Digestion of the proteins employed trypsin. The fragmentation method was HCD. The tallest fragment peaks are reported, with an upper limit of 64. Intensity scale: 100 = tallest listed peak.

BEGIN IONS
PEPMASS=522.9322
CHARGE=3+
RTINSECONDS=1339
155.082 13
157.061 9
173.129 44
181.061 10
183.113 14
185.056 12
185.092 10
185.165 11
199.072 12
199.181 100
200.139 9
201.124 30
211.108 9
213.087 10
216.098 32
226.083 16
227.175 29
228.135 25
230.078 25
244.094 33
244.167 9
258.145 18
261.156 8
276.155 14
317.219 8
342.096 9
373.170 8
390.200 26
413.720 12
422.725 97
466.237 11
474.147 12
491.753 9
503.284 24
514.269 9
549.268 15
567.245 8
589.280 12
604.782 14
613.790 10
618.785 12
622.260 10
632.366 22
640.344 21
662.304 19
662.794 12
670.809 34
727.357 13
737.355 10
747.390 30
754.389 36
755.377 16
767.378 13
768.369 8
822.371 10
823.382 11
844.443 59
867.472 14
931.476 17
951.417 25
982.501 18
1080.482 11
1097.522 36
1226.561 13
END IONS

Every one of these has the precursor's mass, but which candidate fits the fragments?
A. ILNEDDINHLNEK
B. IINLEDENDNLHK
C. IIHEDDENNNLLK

Answer: A (ILNEDDINHLNEK).

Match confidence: 99%
Ion assignments: a2 199.181, b2 227.175, y2-H2O 258.145, y2 276.155, y3-NH3 373.170, y3 390.200, internal NEDD 474.147, y8²⁺ 491.753, y4 503.284, y9²⁺ 549.268, y10-H2O²⁺ 604.782, y10²⁺ 613.790, y5 640.344, y11-NH3²⁺ 662.304, y11²⁺ 670.809, y12²⁺ 727.357, y6-NH3 737.355, y6 754.389, y7 867.472, y8 982.501, y9 1097.522, y10 1226.561
Apparently also in the isolation window: ISPDSVEGIK [z=2] - b2 201.124, y3 317.219, y6 632.366, y7 747.390, y8 844.443, y9 931.476